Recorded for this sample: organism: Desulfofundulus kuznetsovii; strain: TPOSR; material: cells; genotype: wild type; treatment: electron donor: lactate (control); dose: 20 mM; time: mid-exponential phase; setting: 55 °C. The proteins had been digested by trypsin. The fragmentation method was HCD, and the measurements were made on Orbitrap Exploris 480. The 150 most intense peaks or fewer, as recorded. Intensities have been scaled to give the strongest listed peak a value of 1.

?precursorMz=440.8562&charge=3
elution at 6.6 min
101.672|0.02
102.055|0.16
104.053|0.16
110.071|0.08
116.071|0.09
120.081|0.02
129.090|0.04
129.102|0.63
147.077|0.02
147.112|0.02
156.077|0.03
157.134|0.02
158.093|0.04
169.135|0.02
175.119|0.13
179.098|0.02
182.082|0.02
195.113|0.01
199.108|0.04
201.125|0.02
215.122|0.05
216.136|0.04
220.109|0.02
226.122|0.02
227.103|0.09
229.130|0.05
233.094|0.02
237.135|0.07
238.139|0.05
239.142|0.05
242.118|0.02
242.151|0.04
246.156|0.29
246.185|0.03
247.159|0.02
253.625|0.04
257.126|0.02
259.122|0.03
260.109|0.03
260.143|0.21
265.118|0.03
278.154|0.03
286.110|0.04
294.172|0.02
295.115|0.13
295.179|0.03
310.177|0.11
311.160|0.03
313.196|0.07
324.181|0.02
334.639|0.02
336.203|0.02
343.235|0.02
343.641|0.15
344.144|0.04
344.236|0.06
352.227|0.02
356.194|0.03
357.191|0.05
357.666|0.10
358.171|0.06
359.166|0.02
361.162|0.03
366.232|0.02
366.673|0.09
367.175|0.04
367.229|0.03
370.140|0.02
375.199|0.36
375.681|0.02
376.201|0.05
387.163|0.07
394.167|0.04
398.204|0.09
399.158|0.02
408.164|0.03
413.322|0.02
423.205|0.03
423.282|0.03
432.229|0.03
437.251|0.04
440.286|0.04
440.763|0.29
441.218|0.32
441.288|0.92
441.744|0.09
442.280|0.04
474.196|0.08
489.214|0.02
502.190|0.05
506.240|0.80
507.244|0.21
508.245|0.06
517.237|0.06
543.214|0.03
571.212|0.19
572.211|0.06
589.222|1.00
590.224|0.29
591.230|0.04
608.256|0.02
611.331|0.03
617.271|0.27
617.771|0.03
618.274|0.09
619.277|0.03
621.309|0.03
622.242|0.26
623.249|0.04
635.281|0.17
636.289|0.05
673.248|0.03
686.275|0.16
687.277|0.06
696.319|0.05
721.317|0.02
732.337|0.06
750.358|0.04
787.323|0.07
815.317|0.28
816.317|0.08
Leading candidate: SDRDDPEMEAR
Assignment confidence: 0.99
Runners-up: -
PTMs: none
Calculated monoisotopic mass: 1319.5412 Da
Error: +4.2 ppm
Explained intensity: 53%
Backbone bonds with an ion: 8 of 10
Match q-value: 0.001
Measured neutral mass: 1319.547 Da
Peak labels:
y1 +R 175.119
y2 +A 246.156
y3 +E 375.199
y4 +M 506.240
y4 2+ 253.625
y5 +E 635.281
y6 +P 732.337
y6 2+ 366.673
b3 +SDR 359.166
b4 +D 474.196
b5 +D 589.222
b5 2+ 295.115
b6 +P 686.275
b6 2+ 343.641
b7 +E 815.317
b7 2+ 408.164
y1-NH3 158.093
y2-NH3 229.130
y3-H2O 357.191
y3-H2O 2+ 179.098
y4-NH3 489.214
y6-H2O 2+ 357.666
y10-H2O 2+ 608.256
b5-H2O 571.212
b5-H2O 2+ 286.110
b6-H2O 2+ 334.639
b7-H2O 2+ 399.158
a7 787.323
int(PE-CO) 199.108
int(PE) 227.103
int(DRD) 387.163
int(DRDD) 502.190
imm. E 102.055
imm. M 104.053
y2 13C 247.159
b6 2+ 13C 344.144
y6-H2O 2+ 13C 358.171
y6 2+ 13C 367.175
y3 13C 376.201
y4 13C 507.244
y4 13C2 508.245
b5-H2O 13C 572.211
b5 13C 590.224
b5 13C2 591.230
y5 13C 636.289
b6 13C 687.277
b7 13C 816.317